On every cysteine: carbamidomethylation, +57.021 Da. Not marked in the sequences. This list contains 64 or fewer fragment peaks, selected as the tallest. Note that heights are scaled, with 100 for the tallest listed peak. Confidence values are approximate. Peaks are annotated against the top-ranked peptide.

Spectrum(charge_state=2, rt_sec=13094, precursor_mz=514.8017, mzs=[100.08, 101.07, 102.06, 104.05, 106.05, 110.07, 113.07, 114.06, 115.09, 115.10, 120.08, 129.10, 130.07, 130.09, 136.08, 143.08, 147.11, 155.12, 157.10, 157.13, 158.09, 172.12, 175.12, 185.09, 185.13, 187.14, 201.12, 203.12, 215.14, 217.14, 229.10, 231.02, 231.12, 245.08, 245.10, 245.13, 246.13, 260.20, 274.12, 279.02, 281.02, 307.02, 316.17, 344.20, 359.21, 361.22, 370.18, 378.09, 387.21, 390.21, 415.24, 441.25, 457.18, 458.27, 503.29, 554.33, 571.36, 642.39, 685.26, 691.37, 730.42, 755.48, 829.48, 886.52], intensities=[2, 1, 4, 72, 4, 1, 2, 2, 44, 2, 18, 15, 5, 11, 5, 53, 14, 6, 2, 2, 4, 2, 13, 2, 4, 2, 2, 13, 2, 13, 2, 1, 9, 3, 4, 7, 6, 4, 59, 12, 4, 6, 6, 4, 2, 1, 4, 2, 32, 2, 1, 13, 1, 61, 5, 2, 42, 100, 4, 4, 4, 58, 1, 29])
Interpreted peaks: 175.12 is y1 +R; 458.27 is y4 +PSV; 571.36 is y5 +L; 642.39 is y6 +A; 755.48 is y7 +L; 886.52 is y8 +M; 143.08 is b1 +[Carbamyl]-V; 274.12 is b2 +M; 387.21 is b3 +L; 158.09 is y1-NH3; 441.25 is y4-NH3; 554.33 is y5-NH3; 115.09 is a1; 246.13 is a2; 359.21 is a3; 157.10 is internal PS-CO; 157.13 is internal LA-CO; 185.09 is internal PS; 185.13 is internal LA; 217.14 is internal ML-CO; 245.13 is internal ML; 316.17 is internal MLA; 104.05 is imm. M
Suggested sequence: [Carbamyl]-VMLALPSVR
P(correct): 0.99
Runners-up: n/a
PTMs: carbamylation on the N-terminus
Elemental formula: C45H81N13O12S
Precursor mass error: +3.9 ppm
Bonds covered: 6 of 8
Organism: Homo sapiens
Stretches of unproven order: P6-V8

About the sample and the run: Taxonomy: Homo sapiens. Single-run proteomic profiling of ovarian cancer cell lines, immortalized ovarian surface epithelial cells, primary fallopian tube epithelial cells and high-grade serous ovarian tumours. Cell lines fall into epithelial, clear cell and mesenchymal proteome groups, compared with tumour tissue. The sample: material: cell line; strain: TOV112DR. Cleavage enzyme: trypsin. The peptide ions were fragmented by HCD.